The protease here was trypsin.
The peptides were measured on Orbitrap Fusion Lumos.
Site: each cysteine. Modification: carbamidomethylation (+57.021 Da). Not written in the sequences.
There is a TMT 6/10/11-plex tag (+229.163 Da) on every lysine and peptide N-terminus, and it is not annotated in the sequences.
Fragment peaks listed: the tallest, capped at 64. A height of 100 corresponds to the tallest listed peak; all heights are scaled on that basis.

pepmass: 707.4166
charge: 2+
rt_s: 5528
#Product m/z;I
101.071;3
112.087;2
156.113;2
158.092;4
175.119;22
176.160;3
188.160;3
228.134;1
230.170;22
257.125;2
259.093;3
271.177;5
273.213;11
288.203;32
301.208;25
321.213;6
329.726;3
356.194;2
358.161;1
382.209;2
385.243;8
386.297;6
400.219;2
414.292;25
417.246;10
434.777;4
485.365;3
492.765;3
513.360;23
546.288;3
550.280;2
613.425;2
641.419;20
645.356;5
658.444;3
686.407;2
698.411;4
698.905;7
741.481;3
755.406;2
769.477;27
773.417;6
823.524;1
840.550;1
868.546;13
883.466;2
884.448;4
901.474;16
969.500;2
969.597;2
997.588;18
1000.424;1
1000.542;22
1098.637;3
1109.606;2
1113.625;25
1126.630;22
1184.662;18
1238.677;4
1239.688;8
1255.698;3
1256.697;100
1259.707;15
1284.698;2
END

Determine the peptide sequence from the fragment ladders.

With m/z 707.4166 and charge 2+, the precursor has a neutral mass of 1412.819 Da.

The y series is read from the C-terminus and starts from water plus a proton (19.018):
y1 175.119: +156.101 = R
y2 288.203: +113.084 = L/I
y3 417.246: +129.043 = E
y4 546.288: +129.042 = E
y5 645.356: +99.068 = V
y6 773.417: +128.061 = Q
y7 901.474: +128.057 = Q
y8 1000.542: +99.068 = V
y9 1113.625: +113.083 = L/I
Spacing between the final y ion and MH+: 300.20 = A with the terminal +229.16

We read the b series from the N-terminus, starting from a proton (1.007):
b1 301.208: +300.201 = A with the terminal +229.16
b2 414.292: +113.084 = L/I
b3 513.360: +99.068 = V
b4 641.419: +128.059 = Q
b5 769.477: +128.058 = Q
b6 868.546: +99.069 = V
b7 997.588: +129.042 = E
b8 1126.630: +129.042 = E
Gap between the last b ion and the whole peptide (MH+, less water): 269.19 = possibly L/I + R (order not shown)

The matching sequence is ALVQQVEELR, which has a calculated mass of 1412.819 Da. The masses do not tell L from I, so that choice is not read from the ladders.

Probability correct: 0.99
Peak labels: 101.07 (imm(Q)), 112.09 (imm(R-NH3)), 158.09 (y1-NH3), 175.12 (y1), 228.13 (VQ internal), 230.17 (intact tag), 257.13 (QQ internal), 259.09 (EE internal), 271.18 (y2-NH3), 273.21 (a1), 288.20 (y2), 301.21 (b1), 356.19 (VQQ internal), 358.16 (VEE internal), 386.30 (a2), 400.22 (y3-NH3), 414.29 (b2), 417.25 (y3), 485.37 (a3), 513.36 (b3), 546.29 (y4), 613.43 (a4), 641.42 (b4), 645.36 (y5), 698.41 (precursor-H2O++), 698.91 (precursor-NH3++), 741.48 (a5), 755.41 (y6-H2O), 769.48 (b5), 773.42 (y6), 840.55 (a6), 868.55 (b6), 883.47 (y7-H2O), 884.45 (y7-NH3), 901.47 (y7), 969.60 (a7), 997.59 (b7), 1000.54 (y8), 1098.64 (a8), 1109.61 (b8-NH3), 1113.63 (y9), 1126.63 (b8)